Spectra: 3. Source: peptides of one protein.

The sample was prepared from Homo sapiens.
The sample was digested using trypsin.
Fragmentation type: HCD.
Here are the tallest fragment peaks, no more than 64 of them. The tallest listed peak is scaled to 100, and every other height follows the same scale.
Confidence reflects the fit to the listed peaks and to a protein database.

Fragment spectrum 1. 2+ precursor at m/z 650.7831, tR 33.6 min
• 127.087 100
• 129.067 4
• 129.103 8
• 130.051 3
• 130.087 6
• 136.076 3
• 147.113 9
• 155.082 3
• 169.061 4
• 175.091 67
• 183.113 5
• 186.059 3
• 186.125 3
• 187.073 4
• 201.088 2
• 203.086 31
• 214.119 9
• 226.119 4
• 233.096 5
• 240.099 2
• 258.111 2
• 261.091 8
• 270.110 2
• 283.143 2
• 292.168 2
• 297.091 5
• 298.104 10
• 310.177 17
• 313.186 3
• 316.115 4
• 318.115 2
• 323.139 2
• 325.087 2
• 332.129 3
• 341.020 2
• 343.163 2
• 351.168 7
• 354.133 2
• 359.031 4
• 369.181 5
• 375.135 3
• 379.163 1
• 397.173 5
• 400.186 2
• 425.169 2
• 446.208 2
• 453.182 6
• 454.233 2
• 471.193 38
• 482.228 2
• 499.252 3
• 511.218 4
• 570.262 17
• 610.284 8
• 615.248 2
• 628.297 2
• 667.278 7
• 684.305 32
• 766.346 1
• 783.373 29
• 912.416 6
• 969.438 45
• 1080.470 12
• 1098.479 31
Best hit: AMEGEVN(deam)VC(cam)YK
P(correct): 0.99
Peak annotations: 129.103 is y1-H2O, 130.087 is y1-NH3, 136.076 is immonium Y, 147.113 is y1, 169.061 is internal-EG-H2O, 175.091 is a2, 187.073 is internal-EG, 203.086 is b2, 233.096 is internal-ME-CO, 261.091 is internal-ME, 292.168 is y2-H2O, 298.104 is internal-EGE-H2O, 310.177 is y2, 316.115 is internal-EGE, 318.115 is internal-MEG, 332.129 is b3, 375.135 is internal-N(deam)VC(cam), 453.182 is y3-NH3, 667.278 is y5-NH3, 684.305 is y5, 766.346 is y6-NH3, 783.373 is y6, 912.416 is y7, 969.438 is y8, 1080.470 is y9-H2O, 1098.479 is y9

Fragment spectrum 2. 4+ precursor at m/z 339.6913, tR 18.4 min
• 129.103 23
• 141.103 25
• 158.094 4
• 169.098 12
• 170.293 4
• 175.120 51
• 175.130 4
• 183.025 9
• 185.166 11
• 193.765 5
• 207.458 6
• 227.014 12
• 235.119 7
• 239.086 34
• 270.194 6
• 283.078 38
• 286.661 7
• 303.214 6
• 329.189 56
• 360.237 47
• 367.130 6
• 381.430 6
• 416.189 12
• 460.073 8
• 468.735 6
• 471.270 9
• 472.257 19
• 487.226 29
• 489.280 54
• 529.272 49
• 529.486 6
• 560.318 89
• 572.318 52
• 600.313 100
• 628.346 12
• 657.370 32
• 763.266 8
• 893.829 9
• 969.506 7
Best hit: VIRSDGAPAEGKR
P(correct): 0.99
Peak annotations: 141.103 is internal-AP-CO, 158.094 is y1-NH3, 169.098 is internal-AP, 175.120 is y1, 185.166 is a2, 270.194 is internal-IR, 303.214 is y2, 329.189 is y6^2, 360.237 is y3, 416.189 is internal-RSDG, 471.270 is y4-H2O, 472.257 is y4-NH3, 489.280 is y4, 560.318 is y5, 628.346 is b6, 657.370 is y6

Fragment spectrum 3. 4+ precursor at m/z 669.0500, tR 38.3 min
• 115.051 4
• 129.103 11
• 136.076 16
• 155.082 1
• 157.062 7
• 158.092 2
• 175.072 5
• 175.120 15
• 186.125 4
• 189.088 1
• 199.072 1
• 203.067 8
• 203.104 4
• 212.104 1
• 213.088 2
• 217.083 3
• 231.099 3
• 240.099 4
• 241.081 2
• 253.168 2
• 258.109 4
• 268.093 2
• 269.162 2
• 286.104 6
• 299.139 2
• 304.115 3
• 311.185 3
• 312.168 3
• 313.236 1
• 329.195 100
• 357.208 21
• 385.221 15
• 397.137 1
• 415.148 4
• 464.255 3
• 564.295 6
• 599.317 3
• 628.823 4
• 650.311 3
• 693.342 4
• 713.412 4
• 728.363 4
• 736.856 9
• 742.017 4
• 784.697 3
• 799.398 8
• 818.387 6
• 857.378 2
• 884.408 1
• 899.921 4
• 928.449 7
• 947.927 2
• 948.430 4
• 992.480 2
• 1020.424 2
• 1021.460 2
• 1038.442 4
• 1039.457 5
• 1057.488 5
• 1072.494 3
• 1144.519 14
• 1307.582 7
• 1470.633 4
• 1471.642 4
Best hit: SDTEQEGKYYSEEAEVDLRDPGR
P(correct): 0.90
Peak annotations: 136.076 is immonium Y, 155.082 is internal-PG, 158.092 is y1-NH3, 175.072 is a2, 175.120 is y1, 186.125 is internal-GK, 189.088 is internal-DT-CO, 199.072 is internal-DT-H2O, 203.067 is b2, 203.104 is internal-TE-CO, 213.088 is internal-DP, 217.083 is internal-DT, 231.099 is internal-TE, 240.099 is internal-EQ-H2O, 258.109 is internal-EQ, 286.104 is b3-H2O, 304.115 is b3, 311.185 is y3-H2O, 312.168 is y3-NH3, 329.195 is y3, 357.208 is y6^2, 385.221 is internal-DLR, 415.148 is b4-H2O, 464.255 is y8^2, 564.295 is y10^2, 628.823 is y11^2, 693.342 is y12^2, 713.412 is y6, 736.856 is y13^2, 818.387 is y14^2, 899.921 is y15^2, 992.480 is y17^2, 1020.424 is b9-H2O, 1038.442 is b9

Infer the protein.
THO complex subunit 5 (THOC5, Q13769).

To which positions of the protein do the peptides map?
VIRSDGAPAEGKR (13-25), SDTEQEGKYYSEEAEVDLRDPGR (28-50), AMEGEVNVCYK (600-610).

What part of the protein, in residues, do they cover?
They cover 47 of 683 residues (7%).